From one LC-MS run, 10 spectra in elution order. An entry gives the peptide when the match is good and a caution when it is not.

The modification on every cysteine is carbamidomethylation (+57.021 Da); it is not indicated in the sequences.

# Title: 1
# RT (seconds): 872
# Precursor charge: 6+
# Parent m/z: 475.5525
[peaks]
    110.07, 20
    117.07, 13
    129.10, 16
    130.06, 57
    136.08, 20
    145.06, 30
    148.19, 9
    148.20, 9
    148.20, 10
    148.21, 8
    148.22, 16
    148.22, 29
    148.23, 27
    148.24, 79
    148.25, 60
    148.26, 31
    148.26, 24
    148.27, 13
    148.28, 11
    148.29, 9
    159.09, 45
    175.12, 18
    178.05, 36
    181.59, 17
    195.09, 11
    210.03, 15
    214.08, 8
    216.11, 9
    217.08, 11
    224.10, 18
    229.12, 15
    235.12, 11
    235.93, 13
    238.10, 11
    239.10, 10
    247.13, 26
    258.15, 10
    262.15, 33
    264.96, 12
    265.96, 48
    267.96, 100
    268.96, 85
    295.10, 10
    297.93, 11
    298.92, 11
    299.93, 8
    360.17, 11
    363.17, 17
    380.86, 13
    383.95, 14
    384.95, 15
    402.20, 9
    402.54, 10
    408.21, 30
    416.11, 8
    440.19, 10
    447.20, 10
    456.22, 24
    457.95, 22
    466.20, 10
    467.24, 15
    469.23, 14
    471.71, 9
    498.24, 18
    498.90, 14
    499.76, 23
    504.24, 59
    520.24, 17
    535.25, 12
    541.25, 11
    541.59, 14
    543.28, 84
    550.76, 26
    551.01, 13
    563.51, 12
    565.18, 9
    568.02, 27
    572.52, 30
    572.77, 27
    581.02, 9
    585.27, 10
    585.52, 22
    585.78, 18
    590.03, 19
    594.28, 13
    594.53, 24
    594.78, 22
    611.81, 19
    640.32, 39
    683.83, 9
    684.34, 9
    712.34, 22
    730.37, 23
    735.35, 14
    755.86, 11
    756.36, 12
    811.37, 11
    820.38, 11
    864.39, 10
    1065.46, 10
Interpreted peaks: 175.12 [y1 +R], 262.15 [y2 +S], 499.76 [y9²⁺], 543.28 [y10²⁺ +S], 611.81 [y11²⁺ +H], 408.21 [y11³⁺], 640.32 [y12²⁺ +G], 683.83 [y13²⁺ +S], 456.22 [y13³⁺], 712.34 [y14²⁺ +G], 755.86 [y15²⁺ +S], 504.24 [y15³⁺], 820.38 [y16²⁺ +E], 145.06 [b2 +SG], 811.37 [y16-H2O²⁺], 214.08 [b3-H2O], 466.20 [b10-H2O²⁺], 117.07 [a2], 258.15 [internal-SGL], 110.07 [H immonium], 136.08 [Y immonium], 159.09 [W immonium], 684.34 [y13²⁺ iso1], 756.36 [y15²⁺ iso1]
ID: SGSGWSSSRGPYESGSGHSSGLGHRESR
Confidence in the match: 90%
Not ruled out: nothing close
Modified residues: none | Error: +1.6 ppm | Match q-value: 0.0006 | Organism: Homo sapiens | Observed mass: 2847.271 Da

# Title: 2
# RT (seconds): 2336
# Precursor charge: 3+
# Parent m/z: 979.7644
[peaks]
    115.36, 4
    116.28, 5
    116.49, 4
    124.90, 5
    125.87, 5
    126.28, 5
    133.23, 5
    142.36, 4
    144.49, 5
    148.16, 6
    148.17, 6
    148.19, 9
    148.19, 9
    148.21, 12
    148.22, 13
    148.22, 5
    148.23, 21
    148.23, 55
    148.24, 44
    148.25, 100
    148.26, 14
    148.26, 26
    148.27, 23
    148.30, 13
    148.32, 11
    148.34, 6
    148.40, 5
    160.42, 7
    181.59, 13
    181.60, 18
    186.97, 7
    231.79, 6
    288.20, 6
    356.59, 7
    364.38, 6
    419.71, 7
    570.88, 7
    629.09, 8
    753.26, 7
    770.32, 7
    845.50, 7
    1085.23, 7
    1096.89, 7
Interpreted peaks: -
ID: no confident match
Observed mass: 2936.271 Da

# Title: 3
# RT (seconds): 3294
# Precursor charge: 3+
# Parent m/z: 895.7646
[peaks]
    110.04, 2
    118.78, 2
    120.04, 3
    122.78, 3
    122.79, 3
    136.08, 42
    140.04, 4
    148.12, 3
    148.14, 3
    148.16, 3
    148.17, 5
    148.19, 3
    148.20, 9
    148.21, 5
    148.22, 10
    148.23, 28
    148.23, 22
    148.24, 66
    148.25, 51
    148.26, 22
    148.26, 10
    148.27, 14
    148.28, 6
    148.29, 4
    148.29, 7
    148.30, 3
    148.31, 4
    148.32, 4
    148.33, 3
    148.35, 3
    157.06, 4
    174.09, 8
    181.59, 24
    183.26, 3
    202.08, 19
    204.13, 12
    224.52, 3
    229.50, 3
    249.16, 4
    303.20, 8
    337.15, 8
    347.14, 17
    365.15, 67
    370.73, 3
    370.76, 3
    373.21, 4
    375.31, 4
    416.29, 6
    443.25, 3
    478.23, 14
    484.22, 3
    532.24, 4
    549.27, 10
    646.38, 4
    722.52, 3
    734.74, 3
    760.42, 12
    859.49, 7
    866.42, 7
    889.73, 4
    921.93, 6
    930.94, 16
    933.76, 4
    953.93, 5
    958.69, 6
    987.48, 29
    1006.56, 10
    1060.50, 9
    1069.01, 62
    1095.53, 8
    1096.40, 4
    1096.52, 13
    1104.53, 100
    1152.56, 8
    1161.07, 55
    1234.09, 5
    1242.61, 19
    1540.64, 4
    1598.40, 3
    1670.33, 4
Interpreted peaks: -
ID: none found
Observed mass: 2684.272 Da

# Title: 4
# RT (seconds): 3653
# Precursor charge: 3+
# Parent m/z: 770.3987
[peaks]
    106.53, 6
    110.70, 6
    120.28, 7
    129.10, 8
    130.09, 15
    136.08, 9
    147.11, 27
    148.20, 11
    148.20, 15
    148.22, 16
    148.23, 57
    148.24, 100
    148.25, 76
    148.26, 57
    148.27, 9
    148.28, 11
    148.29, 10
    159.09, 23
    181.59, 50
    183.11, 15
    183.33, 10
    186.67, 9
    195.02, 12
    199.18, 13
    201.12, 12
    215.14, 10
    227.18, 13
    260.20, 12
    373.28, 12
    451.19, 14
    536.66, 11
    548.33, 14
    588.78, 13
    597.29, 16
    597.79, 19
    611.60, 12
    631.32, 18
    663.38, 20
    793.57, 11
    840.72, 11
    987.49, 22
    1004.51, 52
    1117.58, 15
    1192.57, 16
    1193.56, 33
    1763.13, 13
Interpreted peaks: -
ID: none found
Observed mass: 2308.174 Da

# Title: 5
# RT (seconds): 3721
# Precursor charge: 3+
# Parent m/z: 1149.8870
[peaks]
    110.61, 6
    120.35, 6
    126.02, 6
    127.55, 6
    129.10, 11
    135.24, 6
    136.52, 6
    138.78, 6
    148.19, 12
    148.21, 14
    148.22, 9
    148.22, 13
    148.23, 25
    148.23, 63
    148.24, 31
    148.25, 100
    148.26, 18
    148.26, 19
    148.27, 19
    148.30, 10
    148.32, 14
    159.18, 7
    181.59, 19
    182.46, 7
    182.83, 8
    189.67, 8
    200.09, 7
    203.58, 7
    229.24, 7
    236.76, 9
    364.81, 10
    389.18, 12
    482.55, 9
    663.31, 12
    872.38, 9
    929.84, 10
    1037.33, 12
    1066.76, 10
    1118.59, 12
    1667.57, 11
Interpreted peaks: -
ID: no peptide assigned
Observed mass: 3446.639 Da

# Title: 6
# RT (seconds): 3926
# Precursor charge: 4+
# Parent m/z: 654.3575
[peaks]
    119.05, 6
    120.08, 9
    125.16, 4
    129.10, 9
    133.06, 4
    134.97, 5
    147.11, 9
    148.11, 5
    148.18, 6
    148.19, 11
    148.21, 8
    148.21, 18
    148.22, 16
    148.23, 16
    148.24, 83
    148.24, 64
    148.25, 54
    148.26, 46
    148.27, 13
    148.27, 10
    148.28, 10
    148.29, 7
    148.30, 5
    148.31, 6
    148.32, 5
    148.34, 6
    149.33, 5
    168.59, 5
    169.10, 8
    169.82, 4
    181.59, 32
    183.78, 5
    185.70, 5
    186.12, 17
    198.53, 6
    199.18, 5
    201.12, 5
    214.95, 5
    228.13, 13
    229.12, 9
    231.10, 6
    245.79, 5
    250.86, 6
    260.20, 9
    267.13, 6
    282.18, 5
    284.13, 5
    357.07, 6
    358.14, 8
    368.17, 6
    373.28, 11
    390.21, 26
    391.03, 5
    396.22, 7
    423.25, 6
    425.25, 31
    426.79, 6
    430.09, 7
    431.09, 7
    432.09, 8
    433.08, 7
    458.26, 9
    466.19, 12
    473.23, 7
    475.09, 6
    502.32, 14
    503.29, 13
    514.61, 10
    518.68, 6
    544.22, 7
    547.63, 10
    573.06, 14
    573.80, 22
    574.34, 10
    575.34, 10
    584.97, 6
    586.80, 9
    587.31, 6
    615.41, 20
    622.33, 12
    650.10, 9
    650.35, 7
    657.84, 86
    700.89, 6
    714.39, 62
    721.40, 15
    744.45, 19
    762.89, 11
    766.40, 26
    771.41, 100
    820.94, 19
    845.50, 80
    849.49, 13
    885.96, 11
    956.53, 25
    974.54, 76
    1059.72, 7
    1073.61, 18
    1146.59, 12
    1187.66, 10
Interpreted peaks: 147.11 [y1 +K], 260.20 [y2 +L], 373.28 [y3 +I], 502.32 [y4 +E], 615.41 [y5 +I], 744.45 [y6 +E], 845.50 [y7 +T], 423.25 [y7²⁺], 974.54 [y8 +E], 1073.61 [y9 +V], 1187.66 [y10 +N], 1146.59 [b11], 573.80 [b11²⁺], 622.33 [b12²⁺ +P], 657.84 [b13²⁺ +A], 714.39 [b14²⁺ +L], 771.41 [b15²⁺ +N], 514.61 [b15³⁺], 820.94 [b16²⁺ +V], 547.63 [b16³⁺], 129.10 [y1-H2O], 956.53 [y8-H2O], 587.31 [b6-NH3], 762.89 [b15-NH3²⁺], 650.10 [prec-NH3⁴⁺], 169.10 [internal-PA], 201.12 [internal-VE-CO], 228.13 [internal-LN], 229.12 [internal-VE], 231.10 [internal-ET], 282.18 [internal-PAL], 284.13 [internal-ADP], 396.22 [internal-PALN], 473.23 [internal-ETEI], 120.08 [F immonium], 650.35 [prec-NH3⁴⁺ iso1]
ID: KFAIGSAREADPALNVETEIEILK
Confidence in the match: 99%
Not ruled out: nothing close
Modified residues: none | Error: -0.2 ppm | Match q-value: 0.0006 | Organism: Homo sapiens | Observed mass: 2613.401 Da

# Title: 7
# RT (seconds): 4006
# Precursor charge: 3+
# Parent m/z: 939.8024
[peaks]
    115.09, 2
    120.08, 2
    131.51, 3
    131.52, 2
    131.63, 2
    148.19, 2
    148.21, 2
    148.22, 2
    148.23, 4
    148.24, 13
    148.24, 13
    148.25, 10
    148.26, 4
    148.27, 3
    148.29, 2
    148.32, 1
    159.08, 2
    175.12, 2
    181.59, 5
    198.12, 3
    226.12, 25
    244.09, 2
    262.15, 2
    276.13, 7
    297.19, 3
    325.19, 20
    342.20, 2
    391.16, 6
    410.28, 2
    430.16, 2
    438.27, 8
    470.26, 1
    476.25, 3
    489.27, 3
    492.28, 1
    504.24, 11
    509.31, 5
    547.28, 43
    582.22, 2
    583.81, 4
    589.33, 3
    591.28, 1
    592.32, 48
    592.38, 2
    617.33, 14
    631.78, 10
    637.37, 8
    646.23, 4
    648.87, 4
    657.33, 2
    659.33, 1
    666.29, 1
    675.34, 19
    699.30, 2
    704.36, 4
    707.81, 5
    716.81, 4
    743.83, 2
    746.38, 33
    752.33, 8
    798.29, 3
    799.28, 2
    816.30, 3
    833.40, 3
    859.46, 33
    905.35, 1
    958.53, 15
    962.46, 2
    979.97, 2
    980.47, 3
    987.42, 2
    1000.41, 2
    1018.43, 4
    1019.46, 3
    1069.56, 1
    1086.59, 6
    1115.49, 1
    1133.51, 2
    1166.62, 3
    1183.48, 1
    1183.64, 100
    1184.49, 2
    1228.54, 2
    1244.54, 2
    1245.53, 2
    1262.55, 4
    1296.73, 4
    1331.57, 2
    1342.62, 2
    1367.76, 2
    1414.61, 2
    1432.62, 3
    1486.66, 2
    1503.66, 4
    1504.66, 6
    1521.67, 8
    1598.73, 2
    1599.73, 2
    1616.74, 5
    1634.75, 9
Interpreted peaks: -
ID: not identified
Observed mass: 2816.385 Da

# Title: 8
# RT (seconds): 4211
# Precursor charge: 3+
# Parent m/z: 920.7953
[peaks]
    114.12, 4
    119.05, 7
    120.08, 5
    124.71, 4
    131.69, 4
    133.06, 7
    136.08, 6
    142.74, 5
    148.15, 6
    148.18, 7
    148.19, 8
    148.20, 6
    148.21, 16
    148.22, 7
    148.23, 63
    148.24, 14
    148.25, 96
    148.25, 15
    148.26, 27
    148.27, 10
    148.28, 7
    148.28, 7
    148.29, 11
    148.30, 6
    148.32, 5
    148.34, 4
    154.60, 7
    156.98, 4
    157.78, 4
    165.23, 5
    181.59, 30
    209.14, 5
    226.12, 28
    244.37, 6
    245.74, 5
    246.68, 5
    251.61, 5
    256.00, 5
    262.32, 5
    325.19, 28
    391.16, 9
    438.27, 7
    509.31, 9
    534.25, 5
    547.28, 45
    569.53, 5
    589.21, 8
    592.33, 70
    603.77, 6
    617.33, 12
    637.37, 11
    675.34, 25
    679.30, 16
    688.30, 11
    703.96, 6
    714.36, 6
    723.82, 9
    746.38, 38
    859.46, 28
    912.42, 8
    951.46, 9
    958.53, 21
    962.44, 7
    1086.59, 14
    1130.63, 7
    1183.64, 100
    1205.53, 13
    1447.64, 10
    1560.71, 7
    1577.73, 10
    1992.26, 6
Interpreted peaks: 547.28 [y5], 675.34 [y6 +Q], 746.38 [y7 +A], 859.46 [y8 +L], 958.53 [y9 +V], 1086.59 [y10 +Q], 1183.64 [y11 +P], 592.33 [y11²⁺], 391.16 [b3 +FQD], 617.33 [b5 +LL], 962.44 [b8 +SEE], 1205.53 [b10 +NE], 1577.73 [b14], 1560.71 [b14-NH3], 325.19 [internal-PQV], 438.27 [internal-LPQV], 509.31 [internal-PQVLA], 637.37 [internal-PQVLAQ], 120.08 [F immonium]
ID: FQDLLSEENESTALPQVLAQPSTSR
Confidence in the match: 90%
Not ruled out: nothing close
Modified residues: none | Error: +1.0 ppm | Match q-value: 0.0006 | Organism: Homo sapiens | Observed mass: 2759.364 Da

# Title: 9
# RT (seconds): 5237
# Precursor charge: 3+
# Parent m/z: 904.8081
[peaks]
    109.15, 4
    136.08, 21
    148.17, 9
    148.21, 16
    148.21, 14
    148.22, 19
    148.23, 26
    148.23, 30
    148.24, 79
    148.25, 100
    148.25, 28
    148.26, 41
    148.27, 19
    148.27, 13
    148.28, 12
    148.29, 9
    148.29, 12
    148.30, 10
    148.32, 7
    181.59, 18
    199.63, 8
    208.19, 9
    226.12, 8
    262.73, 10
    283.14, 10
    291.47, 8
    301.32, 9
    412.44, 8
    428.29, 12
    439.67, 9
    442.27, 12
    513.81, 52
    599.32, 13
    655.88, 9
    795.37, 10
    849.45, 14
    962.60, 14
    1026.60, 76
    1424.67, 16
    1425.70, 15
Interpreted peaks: 428.29 [y4], 1026.60 [y9], 513.81 [y9²⁺], 442.27 [b4], 849.45 [b7 +PYF], 1424.67 [b13], 962.60 [y9-CH4SO], 599.32 [internal-PQILM(ox)], 136.08 [Y immonium]
ID: TLLNPYFGEFGGQYVPQILM(ox)PALK
Confidence in the match: 60%
Not ruled out: nothing close
Observed mass: 2711.402 Da

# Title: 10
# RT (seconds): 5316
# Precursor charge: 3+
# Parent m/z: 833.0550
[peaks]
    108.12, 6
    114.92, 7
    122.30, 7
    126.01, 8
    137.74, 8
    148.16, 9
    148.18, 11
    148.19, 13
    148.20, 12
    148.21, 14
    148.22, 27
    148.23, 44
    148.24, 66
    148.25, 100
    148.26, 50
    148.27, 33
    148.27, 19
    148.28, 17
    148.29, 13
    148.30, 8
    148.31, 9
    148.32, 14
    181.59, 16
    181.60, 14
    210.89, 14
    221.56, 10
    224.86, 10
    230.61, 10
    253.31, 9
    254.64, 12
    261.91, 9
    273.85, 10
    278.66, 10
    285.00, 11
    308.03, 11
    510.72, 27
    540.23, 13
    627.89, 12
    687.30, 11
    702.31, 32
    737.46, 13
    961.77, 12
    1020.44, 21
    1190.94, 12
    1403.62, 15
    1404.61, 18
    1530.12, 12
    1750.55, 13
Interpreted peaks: 1020.44 [y7], 510.72 [y7²⁺], 1403.62 [y11], 702.31 [y11²⁺], 687.30 [b6-H2O], 1404.61 [y11 iso1]
ID: (pyro)-QEYTSLLYIPSQAPWDM(ox)WNR
Confidence in the match: 60%
Not ruled out: nothing close
Observed mass: 2496.143 Da

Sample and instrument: Enzyme used for proteolysis: trypsin. MS instrument: Orbitrap Eclipse.